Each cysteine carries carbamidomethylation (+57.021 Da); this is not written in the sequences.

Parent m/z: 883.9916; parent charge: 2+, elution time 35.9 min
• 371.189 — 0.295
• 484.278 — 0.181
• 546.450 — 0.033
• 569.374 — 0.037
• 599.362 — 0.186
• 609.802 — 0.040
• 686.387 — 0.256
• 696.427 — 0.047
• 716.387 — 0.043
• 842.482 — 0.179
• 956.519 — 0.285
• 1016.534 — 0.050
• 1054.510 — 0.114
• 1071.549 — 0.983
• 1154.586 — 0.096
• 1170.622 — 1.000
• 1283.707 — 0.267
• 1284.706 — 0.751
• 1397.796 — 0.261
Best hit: LEQLLVDNGVSPEVVR - 99%
Modified residues: none
Formula: C77H131N21O26
Theoretical neutral mass: 1765.9574 Da
Mass error: +6.4 ppm
Cleavages seen: 8 of 15
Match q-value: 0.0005
Neutral mass: 1765.969 Da
Ion assignments: 599.362 = y5, 686.387 = y6, 842.482 = y8, 956.519 = y9, 1071.549 = y10, 1170.622 = y11, 1283.707 = y12, 371.189 = b3, 484.278 = b4, 696.427 = b6, 1054.510 = y10-NH3

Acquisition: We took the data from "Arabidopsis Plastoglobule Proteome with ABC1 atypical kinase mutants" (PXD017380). Taxonomy: Arabidopsis thaliana. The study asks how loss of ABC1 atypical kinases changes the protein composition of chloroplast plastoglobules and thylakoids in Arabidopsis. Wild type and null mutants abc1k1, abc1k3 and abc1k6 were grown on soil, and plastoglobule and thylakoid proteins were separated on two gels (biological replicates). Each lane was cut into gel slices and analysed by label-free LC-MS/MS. Recorded for this sample: strain: Col-0; time: 2.5 weeks growth; medium: soil, 16 hour photoperiod. Proteins were subjected to digestion with trypsin. Note that the instrument was Q Exactive.